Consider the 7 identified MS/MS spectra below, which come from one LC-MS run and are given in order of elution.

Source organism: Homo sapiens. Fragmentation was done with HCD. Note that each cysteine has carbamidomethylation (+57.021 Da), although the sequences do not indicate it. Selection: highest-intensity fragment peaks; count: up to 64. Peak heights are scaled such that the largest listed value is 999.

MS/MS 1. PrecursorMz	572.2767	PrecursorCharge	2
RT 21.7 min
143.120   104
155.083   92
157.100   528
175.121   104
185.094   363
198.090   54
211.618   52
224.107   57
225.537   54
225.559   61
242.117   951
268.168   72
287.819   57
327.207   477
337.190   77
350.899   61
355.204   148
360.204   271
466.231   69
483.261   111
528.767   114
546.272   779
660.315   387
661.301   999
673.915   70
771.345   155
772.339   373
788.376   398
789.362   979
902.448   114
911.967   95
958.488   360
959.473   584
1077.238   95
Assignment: SPGLQN(deam)GEGQR, high
Molecular formula: C45H74N16O19
Intensity explained: 80%
Cleavages seen: 8 of 10
Protein's organism: Homo sapiens
Order taken from the database: G7-E8, G9-Q10
Peak identities:
155.083  internal-PG
157.100  a2
175.121  y1
185.094  b2
224.107  b3-18
242.117  b3
268.168  internal-PGL
327.207  a4
337.190  b4-18
355.204  b4
360.204  y3
466.231  b5-17
483.261  b5
528.767  y10^2+
546.272  y5
661.301  y6
771.345  y7-18
772.339  y7-17
789.362  y7
902.448  y8
959.473  y9

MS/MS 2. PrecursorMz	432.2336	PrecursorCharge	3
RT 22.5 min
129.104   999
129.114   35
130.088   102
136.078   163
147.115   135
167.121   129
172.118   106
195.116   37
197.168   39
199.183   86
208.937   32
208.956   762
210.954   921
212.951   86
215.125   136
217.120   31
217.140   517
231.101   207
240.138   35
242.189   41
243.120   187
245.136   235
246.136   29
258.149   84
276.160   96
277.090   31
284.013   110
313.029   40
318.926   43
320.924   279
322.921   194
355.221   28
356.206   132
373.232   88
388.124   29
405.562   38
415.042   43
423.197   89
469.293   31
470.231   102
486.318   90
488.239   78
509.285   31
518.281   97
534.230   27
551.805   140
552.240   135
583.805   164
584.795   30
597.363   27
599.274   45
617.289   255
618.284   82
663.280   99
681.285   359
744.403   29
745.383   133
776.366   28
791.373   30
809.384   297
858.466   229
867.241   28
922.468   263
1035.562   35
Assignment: KMILKEEM(ox)EK, high
Molecular formula: C55H99N13O18S2
Intensity explained: 48%
Cleavages seen: 9 of 9
Protein's organism: Homo sapiens
Order taken from the database: none
Peak identities:
129.104  y1-18
130.088  y1-17
147.115  y1
243.120  b2-17
258.149  y2-18
276.160  y2
355.221  b3-18
356.206  b3-17
373.232  b3
423.197  y3
469.293  b4-17
486.318  b4
488.239  y4-64
518.281  y8^2+
534.230  y4-18
551.805  y9-64^2+
552.240  y4
583.805  y9^2+
617.289  y5-64
663.280  y5-18
681.285  y5
745.383  y6-64
791.373  y6-18
809.384  y6
858.466  y7-64
922.468  y7
1035.562  y8

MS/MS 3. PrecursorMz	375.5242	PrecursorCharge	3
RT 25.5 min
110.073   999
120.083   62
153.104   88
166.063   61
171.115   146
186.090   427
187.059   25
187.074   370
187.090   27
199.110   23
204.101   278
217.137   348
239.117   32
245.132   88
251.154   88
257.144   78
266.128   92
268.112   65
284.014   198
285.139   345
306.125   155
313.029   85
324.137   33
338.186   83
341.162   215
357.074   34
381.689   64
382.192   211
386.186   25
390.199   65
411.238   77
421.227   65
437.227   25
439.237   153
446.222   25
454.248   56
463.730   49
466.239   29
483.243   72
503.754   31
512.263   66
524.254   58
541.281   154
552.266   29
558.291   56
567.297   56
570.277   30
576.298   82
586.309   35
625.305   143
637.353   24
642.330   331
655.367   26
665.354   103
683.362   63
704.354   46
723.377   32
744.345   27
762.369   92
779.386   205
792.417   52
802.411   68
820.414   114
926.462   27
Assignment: TPFHTSLHQG, high
Molecular formula: C50H73N15O15
Intensity explained: 76%
Cleavages seen: 8 of 9
Protein's organism: Homo sapiens
Order taken from the database: Q9-G10
Peak identities:
110.073  imm H
120.083  imm F
171.115  a2
186.090  y2-18
187.074  y2-17
199.110  b2
204.101  y2
217.137  internal-PF-28
239.117  internal-HT
245.132  internal-PF
251.154  internal-LH
257.144  internal-FH-28
266.128  internal-HQ
285.139  internal-FH
324.137  y3-17
338.186  internal-SLH
341.162  y3
381.689  y7-17^2+
382.192  internal-PFH
386.186  internal-FHT
390.199  y7^2+
439.237  internal-HTSL
454.248  y4
463.730  y8^2+
483.243  b4
512.263  y9^2+
524.254  y5-17
541.281  y5
570.277  internal-PFHTS
625.305  y6-17
642.330  y6
683.362  internal-PFHTSL
762.369  y7-17
779.386  y7
926.462  y8

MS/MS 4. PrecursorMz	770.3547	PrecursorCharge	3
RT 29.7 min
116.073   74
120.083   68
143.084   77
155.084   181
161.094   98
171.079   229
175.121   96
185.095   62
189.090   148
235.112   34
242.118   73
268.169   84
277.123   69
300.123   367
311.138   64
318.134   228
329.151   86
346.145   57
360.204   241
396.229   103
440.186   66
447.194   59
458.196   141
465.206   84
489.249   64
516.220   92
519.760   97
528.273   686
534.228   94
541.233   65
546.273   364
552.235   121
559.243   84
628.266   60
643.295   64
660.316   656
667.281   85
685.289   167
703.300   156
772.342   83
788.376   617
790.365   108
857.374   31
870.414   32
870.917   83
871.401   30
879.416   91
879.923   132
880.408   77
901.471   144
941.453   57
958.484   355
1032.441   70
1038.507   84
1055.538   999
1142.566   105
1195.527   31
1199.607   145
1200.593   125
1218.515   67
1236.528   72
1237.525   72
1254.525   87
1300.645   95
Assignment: STEFSPSGSETGSPGLQNGEGQR, high
Molecular formula: C93H145N29O40
Intensity explained: 79%
Cleavages seen: 14 of 22
Protein's organism: Homo sapiens
Order taken from the database: S1-T2, P6-E10, T11-G12, G15-L16, G21-Q22
Peak identities:
120.083  imm F
155.084  internal-PG
161.094  a2
171.079  b2-18
175.121  y1
185.095  internal-SP
189.090  b2
235.112  internal-FS
242.118  internal-PSG
268.169  internal-PGL
277.123  internal-EF
300.123  b3-18
318.134  b3
329.151  internal-SPSG
360.204  y3
396.229  internal-PGLQ
447.194  b4-18
458.196  internal-PSGSE
465.206  b4
489.249  y4
519.760  y10-17^2+
528.273  y10^2+
534.228  b5-18
546.273  y5
552.235  b5
559.243  internal-PSGSET
643.295  y6-17
660.316  y6
788.376  y7
870.414  y18-18^2+
879.416  y18^2+
879.923  y18^2+ 13C
941.453  y9-17
958.484  y9
1038.507  y10-17
1055.538  y10
1142.566  y11
1236.528  b13-18
1237.525  b13-18 13C
1254.525  b13
1300.645  y13

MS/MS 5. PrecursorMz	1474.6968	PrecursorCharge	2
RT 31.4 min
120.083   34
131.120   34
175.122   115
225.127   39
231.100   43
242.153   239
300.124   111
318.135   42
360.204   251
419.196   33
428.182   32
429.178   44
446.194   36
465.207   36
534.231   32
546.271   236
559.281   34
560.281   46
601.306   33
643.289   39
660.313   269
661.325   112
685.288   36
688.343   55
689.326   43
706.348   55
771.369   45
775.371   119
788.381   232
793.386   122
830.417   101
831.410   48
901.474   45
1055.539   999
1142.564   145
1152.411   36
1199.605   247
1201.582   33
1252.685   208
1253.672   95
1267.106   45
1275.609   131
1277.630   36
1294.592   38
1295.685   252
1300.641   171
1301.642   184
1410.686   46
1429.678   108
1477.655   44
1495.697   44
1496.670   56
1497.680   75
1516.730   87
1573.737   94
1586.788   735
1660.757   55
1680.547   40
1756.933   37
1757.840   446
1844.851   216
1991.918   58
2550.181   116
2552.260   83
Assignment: (ac)-LSRLQSTEFSPSGSETGSPGLQNGEGQR, fairly high
Molecular formula: C121H194N38O48
Intensity explained: 60%
Cleavages seen: 18 of 27
Protein's organism: Homo sapiens
Order taken from the database: L1-R3, L4-E8, P19-G20, G24-E25, G26-Q27
Peak identities:
120.083  imm F
175.122  y1
225.127  b2-18
300.124  internal-STE-18
318.135  internal-STE
360.204  y3
419.196  internal-FSPS
429.178  internal-QNGE
446.194  internal-QSTE
546.271  y5
643.289  y6-17
660.313  y6
706.348  y14-18^2+
788.381  y7
901.474  y8
1055.539  y10
1142.564  y11
1199.605  y12
1267.106  y25-17^2+
1275.609  y25^2+
1300.641  y13
1301.642  y13 13C
1429.678  y14
1516.730  y15
1573.737  y16
1660.757  y17
1757.840  y18
1844.851  y19
1991.918  y20
2550.181  y25

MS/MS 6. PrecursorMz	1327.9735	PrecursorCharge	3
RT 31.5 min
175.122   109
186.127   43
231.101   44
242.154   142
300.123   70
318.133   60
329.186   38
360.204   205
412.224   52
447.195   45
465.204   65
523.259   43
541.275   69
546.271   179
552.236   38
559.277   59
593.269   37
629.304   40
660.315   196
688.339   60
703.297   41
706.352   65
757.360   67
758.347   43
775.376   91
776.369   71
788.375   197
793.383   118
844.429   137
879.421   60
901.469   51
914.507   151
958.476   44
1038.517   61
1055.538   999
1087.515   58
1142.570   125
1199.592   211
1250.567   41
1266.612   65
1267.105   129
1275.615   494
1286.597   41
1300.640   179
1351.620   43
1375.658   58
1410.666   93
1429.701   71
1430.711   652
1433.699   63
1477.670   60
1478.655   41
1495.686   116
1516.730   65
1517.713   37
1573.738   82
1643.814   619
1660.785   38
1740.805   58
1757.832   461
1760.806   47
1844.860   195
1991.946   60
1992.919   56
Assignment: (ac)-SSLPAYGRTTLSRLQSTEFSPSGSETGSPGLQNGEGQR, fairly high
Molecular formula: C166H265N51O63
Intensity explained: 58%
Cleavages seen: 18 of 37
Protein's organism: Homo sapiens
Order taken from the database: S1-R13, L14-E18, S24-E25, G34-E35, G36-Q37
Peak identities:
175.122  y1
231.101  internal-TE
242.154  internal-LQ
300.123  internal-STE-18
318.133  internal-STE
329.186  internal-LQS
360.204  y3
465.204  internal-STEF
546.271  y5
660.315  y6
788.375  y7
879.421  y18^2+
901.469  y8
958.476  y9
1038.517  y10-17
1055.538  y10
1142.570  y11
1199.592  y12
1266.612  y25-18^2+
1267.105  y25-18^2+ 13C
1275.615  y25^2+
1300.640  y13
1516.730  y15
1573.738  y16
1660.785  y17
1740.805  y18-17
1757.832  y18
1844.860  y19
1991.946  y20

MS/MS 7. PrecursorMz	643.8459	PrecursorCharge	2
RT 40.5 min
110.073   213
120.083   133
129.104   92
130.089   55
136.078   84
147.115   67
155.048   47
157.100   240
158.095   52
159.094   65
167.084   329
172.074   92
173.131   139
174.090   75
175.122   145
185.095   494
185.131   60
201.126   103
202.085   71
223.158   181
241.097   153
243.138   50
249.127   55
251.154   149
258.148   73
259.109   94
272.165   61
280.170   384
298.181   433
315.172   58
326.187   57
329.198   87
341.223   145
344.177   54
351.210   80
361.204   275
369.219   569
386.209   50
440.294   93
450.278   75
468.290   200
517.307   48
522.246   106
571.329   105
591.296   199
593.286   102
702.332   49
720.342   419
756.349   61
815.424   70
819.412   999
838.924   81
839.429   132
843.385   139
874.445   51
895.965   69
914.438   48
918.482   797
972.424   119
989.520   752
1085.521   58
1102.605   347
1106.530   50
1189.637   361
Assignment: PSLAVVETEWR, high
Molecular formula: C58H91N15O18
Intensity explained: 71%
Cleavages seen: 9 of 10
Protein's organism: Homo sapiens
Order taken from the database: T8-E9
Peak identities:
157.100  a2
158.095  y1-17
159.094  imm W
167.084  b2-18
173.131  internal-SL-28
175.122  y1
185.095  b2
185.131  internal-LA
201.126  internal-SL
272.165  internal-SLA
280.170  b3-18
298.181  b3
341.223  a4
344.177  y2-17
351.210  b4-18
361.204  y2
369.219  b4
440.294  a5
450.278  b5-18
468.290  b5
591.296  y4
702.332  y5-18
720.342  y5
819.412  y6
918.482  y7
989.520  y8
1102.605  y9
1189.637  y10